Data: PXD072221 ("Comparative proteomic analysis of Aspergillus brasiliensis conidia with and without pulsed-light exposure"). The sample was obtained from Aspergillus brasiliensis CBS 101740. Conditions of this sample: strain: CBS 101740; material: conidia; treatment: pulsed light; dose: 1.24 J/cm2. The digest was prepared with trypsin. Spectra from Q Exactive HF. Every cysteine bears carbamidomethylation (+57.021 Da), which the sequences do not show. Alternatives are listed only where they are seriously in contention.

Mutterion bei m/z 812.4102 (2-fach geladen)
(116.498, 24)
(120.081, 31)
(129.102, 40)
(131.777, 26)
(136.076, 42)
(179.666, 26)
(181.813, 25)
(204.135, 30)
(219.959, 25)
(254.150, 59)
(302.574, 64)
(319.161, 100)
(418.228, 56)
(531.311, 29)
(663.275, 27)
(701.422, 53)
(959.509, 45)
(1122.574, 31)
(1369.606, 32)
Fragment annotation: {"y2": 204.14, "y3": 319.16, "y4": 418.23, "y5": 531.31, "y7": 701.42, "y9": 959.51, "y10": 1122.57, "y1-H2O": 129.10, "b3-H2O": 254.15, "Imm-Y": 136.08}
Match: GTIETYEEGLIVN[+0.9840]GK 0.99
Mods: deamidation on N13 | Chemical formula: C71H114N16O27 | Calculated mass: 1622.8039 Da | Source protein: Glyceraldehyde-3-phosphate dehydrogenase (ASPBRDRAFT_196232, A0A1L9UKG1) | Organism: Aspergillus brasiliensis